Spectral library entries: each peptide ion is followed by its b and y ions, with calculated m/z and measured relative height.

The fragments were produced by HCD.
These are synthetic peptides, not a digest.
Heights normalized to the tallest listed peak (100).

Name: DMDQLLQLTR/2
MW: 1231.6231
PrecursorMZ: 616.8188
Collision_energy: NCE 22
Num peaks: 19
175.119 19 y1
247.075 32 b2
276.167 38 y2
362.102 21 b3
389.251 39 y3
436.272 6 y7(2+)
490.160 31 b4
493.785 19 y8(2+)
517.309 75 y4
559.305 3 y9(2+)
603.244 47 b5
630.393 100 y5
716.328 23 b6
743.477 47 y6
844.387 9 b7
871.536 19 y7
957.471 11 b8
986.563 40 y8
1058.519 5 b9

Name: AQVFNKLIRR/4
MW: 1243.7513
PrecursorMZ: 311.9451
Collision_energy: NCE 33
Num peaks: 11
175.119 100 y1
200.103 10 b2
222.656 7 y3(2+)
279.198 22 y4(2+)
331.220 6 y2
343.245 32 y5(2+)
400.267 65 y6(2+)
444.304 14 y3
473.801 94 y7(2+)
523.335 6 y8(2+)
557.388 11 y4

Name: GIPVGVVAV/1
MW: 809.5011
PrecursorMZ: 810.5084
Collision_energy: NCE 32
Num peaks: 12
171.113 10 b2
189.123 6 y2
268.166 24 b3
288.192 9 y3
367.234 9 b4
387.260 1 y4
424.255 27 b5
444.282 3 y5
523.324 100 b6
622.392 29 b7
640.403 70 y7
693.429 10 b8

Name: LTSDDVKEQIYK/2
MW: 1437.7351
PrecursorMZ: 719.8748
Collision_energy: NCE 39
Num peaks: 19
147.113 83 y1
215.139 45 b2
310.176 100 y2
423.260 17 y3
454.266 13 y7(2+)
511.779 5 y8(2+)
532.225 14 b5
551.319 25 y4
612.809 4 y10(2+)
631.293 5 b6
663.333 14 y11(2+)
680.361 39 y5
808.456 48 y6
888.431 10 b8
907.525 20 y7
1016.490 11 b9
1022.552 14 y8
1137.579 12 y9
1224.611 19 y10

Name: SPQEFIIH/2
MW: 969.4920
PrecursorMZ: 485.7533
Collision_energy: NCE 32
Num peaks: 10
156.077 100 y1
185.092 19 b2
269.161 36 y2
313.151 4 b3
382.245 8 y3
442.237 45 y7(2+)
529.313 17 y4
589.262 8 b5
658.356 21 y5
786.414 15 y6

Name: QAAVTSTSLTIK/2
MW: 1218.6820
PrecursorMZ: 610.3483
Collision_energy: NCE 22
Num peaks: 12
147.113 5 y1
200.103 33 b2
271.140 29 b3
361.245 5 y3
370.208 24 b4
475.282 5 y9(2+)
561.361 10 y5
662.408 14 y6
749.440 43 y7
850.488 100 y8
949.556 19 y9
1020.594 29 y10

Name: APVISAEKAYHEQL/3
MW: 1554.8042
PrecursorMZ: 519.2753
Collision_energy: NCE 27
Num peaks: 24
132.102 8 y1
169.097 38 b2
260.160 10 y2
268.166 18 b3
381.250 5 b4
389.203 5 y3
444.732 3 y7(2+)
468.282 3 b5
526.262 8 y4
544.772 5 y9(2+)
584.311 3 b11(2+)
588.288 46 y10(2+)
644.830 90 y11(2+)
648.833 5 b12(2+)
668.361 3 b7
689.325 5 y5
694.364 100 y12(2+)
712.862 5 b13(2+)
742.891 46 y13(2+)
760.362 10 y6
888.457 5 y7
1017.500 3 y8
1088.537 3 y9
1175.569 10 y10

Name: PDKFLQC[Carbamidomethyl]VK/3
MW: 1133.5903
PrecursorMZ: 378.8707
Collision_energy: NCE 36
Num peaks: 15
147.113 88 y1
213.087 36 b2
244.629 2 b4(2+)
246.181 42 y2
301.171 3 b5(2+)
341.182 33 b3
365.200 5 b6(2+)
406.212 100 y3
461.763 2 y7(2+)
488.250 42 b4
534.270 29 y4
601.334 8 b5
647.354 40 y5
729.393 2 b6
794.423 36 y6